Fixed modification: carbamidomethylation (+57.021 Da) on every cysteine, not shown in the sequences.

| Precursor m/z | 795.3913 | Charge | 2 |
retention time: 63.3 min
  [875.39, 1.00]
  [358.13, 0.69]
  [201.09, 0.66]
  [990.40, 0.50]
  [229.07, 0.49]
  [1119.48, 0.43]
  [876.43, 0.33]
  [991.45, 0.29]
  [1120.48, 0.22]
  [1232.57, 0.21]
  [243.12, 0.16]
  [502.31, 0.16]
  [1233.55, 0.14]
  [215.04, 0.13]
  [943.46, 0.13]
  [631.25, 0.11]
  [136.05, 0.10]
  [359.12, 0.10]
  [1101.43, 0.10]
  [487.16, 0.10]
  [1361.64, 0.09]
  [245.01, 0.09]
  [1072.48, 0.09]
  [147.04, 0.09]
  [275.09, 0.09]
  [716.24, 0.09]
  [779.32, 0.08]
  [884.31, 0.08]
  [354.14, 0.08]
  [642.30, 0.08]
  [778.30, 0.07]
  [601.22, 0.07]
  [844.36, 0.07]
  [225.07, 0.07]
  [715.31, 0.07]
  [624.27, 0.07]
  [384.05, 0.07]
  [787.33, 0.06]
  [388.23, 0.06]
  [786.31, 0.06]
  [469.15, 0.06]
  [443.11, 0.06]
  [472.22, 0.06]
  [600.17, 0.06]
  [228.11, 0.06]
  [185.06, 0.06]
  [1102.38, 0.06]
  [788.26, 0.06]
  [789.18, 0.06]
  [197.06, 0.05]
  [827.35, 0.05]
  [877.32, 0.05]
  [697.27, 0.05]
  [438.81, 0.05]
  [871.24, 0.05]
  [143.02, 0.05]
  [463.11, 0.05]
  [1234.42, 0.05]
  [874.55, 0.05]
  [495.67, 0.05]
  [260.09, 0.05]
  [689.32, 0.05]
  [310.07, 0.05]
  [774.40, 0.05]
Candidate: EIDLEDPFENIGAK [very strong]
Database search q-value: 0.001
Observed mass: 1588.768 Da
Residues the ladder does not order: E1-I2, G12-A13
Annotation: y(1) = 147.04, y(3) = 275.09, y(4) = 388.23, y(5) = 502.31, y(6) = 631.25, y(7) = 778.30, y(8) = 875.39, y(9) = 990.40, y(9)^2+ = 495.67, y(10) = 1119.48, y(11) = 1232.57, b(2) = 243.12, b(3) = 358.13, b(5) = 600.17, b(6) = 715.31, y(2)-NH3 = 201.09, y(10)-H2O = 1101.43, b(2)-H2O = 225.07, b(6)-H2O = 697.27, a(2) = 215.04, a(4) = 443.11, prec-H2O^2+ = 786.31, b(3) iso1 = 359.12, y(8) iso1 = 876.43, y(9) iso1 = 991.45, y(10) iso1 = 1120.48, y(11) iso1 = 1233.55

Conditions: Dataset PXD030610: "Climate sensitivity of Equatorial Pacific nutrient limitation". The sample: organism: marine plankton community; material: filtered near-surface seawater particles. Peptides were generated by digestion with trypsin. Measurements were performed with Orbitrap Fusion as the instrument. Fragment tolerance: 0.5 m/z.